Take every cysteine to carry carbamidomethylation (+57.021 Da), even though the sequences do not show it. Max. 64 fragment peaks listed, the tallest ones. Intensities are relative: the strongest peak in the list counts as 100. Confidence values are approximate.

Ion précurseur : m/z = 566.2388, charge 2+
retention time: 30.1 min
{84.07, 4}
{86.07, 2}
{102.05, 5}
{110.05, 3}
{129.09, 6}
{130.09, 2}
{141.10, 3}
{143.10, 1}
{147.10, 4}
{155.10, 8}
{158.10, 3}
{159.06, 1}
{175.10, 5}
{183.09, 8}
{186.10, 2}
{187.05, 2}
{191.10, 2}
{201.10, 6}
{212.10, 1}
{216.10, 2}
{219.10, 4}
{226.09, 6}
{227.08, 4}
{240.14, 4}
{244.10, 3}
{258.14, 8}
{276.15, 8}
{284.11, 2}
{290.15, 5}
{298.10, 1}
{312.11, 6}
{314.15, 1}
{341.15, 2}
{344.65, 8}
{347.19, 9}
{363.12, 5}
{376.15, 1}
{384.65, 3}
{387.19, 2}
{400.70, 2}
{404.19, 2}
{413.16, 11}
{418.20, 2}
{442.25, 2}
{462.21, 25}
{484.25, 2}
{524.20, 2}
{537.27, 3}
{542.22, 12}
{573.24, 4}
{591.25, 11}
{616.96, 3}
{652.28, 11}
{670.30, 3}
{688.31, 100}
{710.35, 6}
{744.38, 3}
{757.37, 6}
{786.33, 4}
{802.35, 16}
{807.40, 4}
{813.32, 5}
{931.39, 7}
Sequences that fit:
* EAENPEGEEK 99%
Mods: none | Molecular formula: C45H70N12O22 | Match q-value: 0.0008 | Source protein: Hepatoma-derived growth factor (HDGF, P51858) | Protein positions: 171-180 | Order not shown by the fragments: E1-A2, G7-E8, E9-K10
Explained peaks:
{84.07, 4} [?]
{86.07, 2} [?]
{102.05, 5} [?]
{110.05, 3} [?]
{129.09, 6} [?]
{130.09, 2} [?]
{141.10, 3} [?]
{143.10, 1} [?]
{147.10, 4} [?]
{155.10, 8} [?]
{158.10, 3} [?]
{159.06, 1} [?]
{175.10, 5} [?]
{183.09, 8} [?]
{186.10, 2} [?]
{187.05, 2} [?]
{191.10, 2} [?]
{201.10, 6} [?]
{212.10, 1} [int(NP)]
{216.10, 2} [?]
{219.10, 4} [?]
{226.09, 6} [?]
{227.08, 4} [?]
{240.14, 4} [?]
{244.10, 3} [?]
{258.14, 8} [y_2-H2O]
{276.15, 8} [y_2]
{284.11, 2} [?]
{290.15, 5} [?]
{298.10, 1} [?]
{312.11, 6} [?]
{314.15, 1} [?]
{341.15, 2} [?]
{344.65, 8} [y_6++]
{347.19, 9} [?]
{363.12, 5} [?]
{376.15, 1} [?]
{384.65, 3} [?]
{387.19, 2} [?]
{400.70, 2} [?]
{404.19, 2} [?]
{413.16, 11} [int(PEGE)]
{418.20, 2} [?]
{442.25, 2} [?]
{462.21, 25} [y_4]
{484.25, 2} [?]
{524.20, 2} [b_5-NH3]
{537.27, 3} [?]
{542.22, 12} [?]
{573.24, 4} [y_5-H2O]
{591.25, 11} [y_5]
{616.96, 3} [?]
{652.28, 11} [?]
{670.30, 3} [y_6-H2O]
{688.31, 100} [y_6]
{710.35, 6} [?]
{744.38, 3} [?]
{757.37, 6} [?]
{786.33, 4} [?]
{802.35, 16} [y_7]
{807.40, 4} [?]
{813.32, 5} [?]
{931.39, 7} [y_8]

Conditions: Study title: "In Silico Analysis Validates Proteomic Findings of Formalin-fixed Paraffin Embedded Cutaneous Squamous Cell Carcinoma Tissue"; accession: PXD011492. Organism: Homo sapiens. Sample details: material: skin tissue, formalin-fixed paraffin-embedded, laser-capture microdissected; clinical group: normal skin. Proteins were digested with trypsin. The instrument in this experiment was LTQ Orbitrap.